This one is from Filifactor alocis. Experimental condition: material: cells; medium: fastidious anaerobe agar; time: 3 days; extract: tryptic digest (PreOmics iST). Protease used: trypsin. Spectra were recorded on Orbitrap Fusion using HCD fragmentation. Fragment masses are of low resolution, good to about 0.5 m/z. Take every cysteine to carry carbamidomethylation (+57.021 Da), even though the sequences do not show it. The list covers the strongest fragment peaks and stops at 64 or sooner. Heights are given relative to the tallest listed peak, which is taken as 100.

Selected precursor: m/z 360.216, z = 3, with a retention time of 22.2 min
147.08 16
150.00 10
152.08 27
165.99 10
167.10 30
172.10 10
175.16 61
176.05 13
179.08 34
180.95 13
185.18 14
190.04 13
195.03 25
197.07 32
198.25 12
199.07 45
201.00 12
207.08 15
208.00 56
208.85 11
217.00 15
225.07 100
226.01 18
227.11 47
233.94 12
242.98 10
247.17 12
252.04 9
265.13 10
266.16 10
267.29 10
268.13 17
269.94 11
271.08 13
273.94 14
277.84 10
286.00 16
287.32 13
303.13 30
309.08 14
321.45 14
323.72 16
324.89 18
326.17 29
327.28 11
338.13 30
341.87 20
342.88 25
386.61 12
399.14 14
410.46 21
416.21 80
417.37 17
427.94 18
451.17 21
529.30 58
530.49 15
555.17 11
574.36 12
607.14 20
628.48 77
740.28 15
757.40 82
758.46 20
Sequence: SHPEVILKR [very high, 99%]
PTMs: none | Formula: C48H83N15O13 | Monoisotopic mass: 1077.6295 Da | Share of listed intensity explained: 42% | Bond coverage: 7 of 8 | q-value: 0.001 | Protein: Metallo-beta-lactamase domain protein (HMPREF0389_01405, D6GTG7) | Residues: 233-241 | Species: Filifactor alocis | Precursor neutral mass: 1077.626 Da | Order not fixed by the main ion series: S1-H2
Peak assignments:
- 175.16: y1
- 197.07: a2
- 207.08: b2-H2O
- 225.07: b2
- 265.13: y4++
- 303.13: y2
- 416.21: y3
- 417.37: y3 isotope
- 427.94: y7++
- 451.17: b4
- 529.30: y4
- 530.49: y4 isotope
- 628.48: y5
- 757.40: y6
- 758.46: y6 isotope